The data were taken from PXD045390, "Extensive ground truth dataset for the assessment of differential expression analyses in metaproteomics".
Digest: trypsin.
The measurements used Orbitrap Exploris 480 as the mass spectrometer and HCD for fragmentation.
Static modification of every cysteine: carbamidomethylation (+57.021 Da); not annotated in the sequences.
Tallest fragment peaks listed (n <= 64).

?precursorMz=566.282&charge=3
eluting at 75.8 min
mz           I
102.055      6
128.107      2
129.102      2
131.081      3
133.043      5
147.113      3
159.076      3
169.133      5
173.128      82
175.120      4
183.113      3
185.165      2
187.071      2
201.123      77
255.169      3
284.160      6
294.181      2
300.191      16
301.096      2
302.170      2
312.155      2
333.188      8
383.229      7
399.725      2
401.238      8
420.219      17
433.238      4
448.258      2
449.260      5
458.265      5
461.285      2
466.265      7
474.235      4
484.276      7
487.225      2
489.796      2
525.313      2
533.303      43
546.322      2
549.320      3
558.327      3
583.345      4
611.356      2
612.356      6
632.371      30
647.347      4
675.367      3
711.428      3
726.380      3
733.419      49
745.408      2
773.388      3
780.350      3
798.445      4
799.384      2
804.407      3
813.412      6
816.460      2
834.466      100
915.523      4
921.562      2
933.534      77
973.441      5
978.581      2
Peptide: VGLEHDELEELAQSK, 90%
Modifications: none
Chemical formula: C72H117N19O28
Precursor neutral mass: 1695.824 Da
Order not fixed by the main ion series: G2-E7, A12-S14
Peak identities:
mz,ion
102.055,immonium E
129.102,a2
147.113,y1
433.238,y4
546.322,y5
675.367,y6
780.350,b7
799.384,y14(2+)
804.407,y7
Probably mixed in: IM[Oxidation]NVIGEPVDEAGPLVTAHKR/4 at m/z 566.30, with y1 175.120, b4 474.235, y5 612.356, y6 711.428, b7 773.388, y8 921.562, y9 978.581